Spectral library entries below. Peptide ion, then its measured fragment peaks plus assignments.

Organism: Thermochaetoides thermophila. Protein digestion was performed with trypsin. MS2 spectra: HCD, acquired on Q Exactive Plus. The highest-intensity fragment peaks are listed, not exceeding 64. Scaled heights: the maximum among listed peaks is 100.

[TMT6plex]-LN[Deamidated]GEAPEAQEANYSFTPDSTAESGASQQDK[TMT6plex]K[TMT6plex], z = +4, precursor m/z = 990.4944
#1 1004.025:100.00 y15++
#2 715.383:90.72 b5
#3 941.479:36.18 b7
#4 897.985:35.89 y13++
#5 1012.516:33.76 b8
#6 458.281:27.20 b2
#7 230.170:24.78 whole tag
#8 1054.549:24.27 y16++
#9 1171.601:23.80 y18++
#10 644.346:22.85 b4
#11 733.534:22.03 y2
#12 1128.583:20.61 y17++ 13C
#13 173.465:19.12
#14 703.905:17.29 y9++
#15 1140.577:17.02 b9
#16 187.108:16.37
#17 635.312:15.91
#18 1079.048:15.76
#19 803.946:15.71 y11++
#20 809.886:15.69
#21 227.103:14.39 internal PE
#22 426.199:14.34 internal PEAQ
#23 136.076:13.81 Y immonium
#24 1128.080:12.77 y17++
#25 376.276:11.73 y1
#26 809.385:11.29
#27 995.516:11.10 y15-NH3++
#28 1269.615:10.81 b10
#29 768.427:10.75 y10++
#30 258.108:10.47 internal QE
#31 955.500:9.97 y14++
#32 854.471:9.57 y12++
#33 120.081:9.52 F immonium
#34 298.140:9.48 internal EAP
#35 471.243:9.26
#36 248.181:9.12
#37 786.459:8.78
#38 171.092:8.75
#39 555.242:8.67 internal PEAQE
#40 506.761:8.58
#41 200.103:8.11 internal AQ
#42 995.017:8.03 y15-H2O++
#43 329.146:7.83 internal EAQ
#44 660.388:7.46 y8++
#45 673.372:7.18
#46 1340.661:7.04 b11
#47 1191.709:7.00 y6
#48 367.270:6.73 y2++
#49 1032.540:6.62
#50 433.298:6.57
#51 687.388:6.36 a5
#52 1003.525:6.35
#53 1406.811:6.32 y9
#54 1319.768:6.21 y8
#55 1163.595:6.20
#56 343.254:5.64 b1
#57 1135.081:5.60
#58 213.087:5.57 internal PD
#59 1253.136:5.55 y19++
#60 848.564:5.40 y3
#61 278.113:5.22 internal NY
#62 1310.666:5.07
#63 596.359:5.01 y6++
#64 1045.546:4.96 y16-H2O++
Probability correct: 99%